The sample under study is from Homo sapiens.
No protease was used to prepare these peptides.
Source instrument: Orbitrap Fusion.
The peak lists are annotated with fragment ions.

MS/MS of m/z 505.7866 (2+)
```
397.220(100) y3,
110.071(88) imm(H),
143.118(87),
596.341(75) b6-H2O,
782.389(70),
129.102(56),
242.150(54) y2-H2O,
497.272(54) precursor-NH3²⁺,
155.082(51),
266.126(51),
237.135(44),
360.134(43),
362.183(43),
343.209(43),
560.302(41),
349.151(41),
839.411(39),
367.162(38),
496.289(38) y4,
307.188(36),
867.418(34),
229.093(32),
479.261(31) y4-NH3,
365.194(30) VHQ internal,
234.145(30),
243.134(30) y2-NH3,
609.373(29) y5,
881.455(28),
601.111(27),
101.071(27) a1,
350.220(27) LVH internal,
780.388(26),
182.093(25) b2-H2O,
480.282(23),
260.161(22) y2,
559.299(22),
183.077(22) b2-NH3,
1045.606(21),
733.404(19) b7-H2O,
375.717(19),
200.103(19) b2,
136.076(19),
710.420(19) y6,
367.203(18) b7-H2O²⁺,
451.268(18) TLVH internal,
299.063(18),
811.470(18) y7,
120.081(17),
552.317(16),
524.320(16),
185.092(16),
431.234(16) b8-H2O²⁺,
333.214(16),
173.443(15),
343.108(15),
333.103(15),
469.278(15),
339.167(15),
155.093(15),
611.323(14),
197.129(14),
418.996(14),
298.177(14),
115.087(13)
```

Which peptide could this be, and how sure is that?
QATTLVHQI
Certainty: 0.99
Next best: none close

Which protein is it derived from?
Ubiquitin carboxyl-terminal hydrolase 36 (USP36, Q9P275), residues 236 to 244.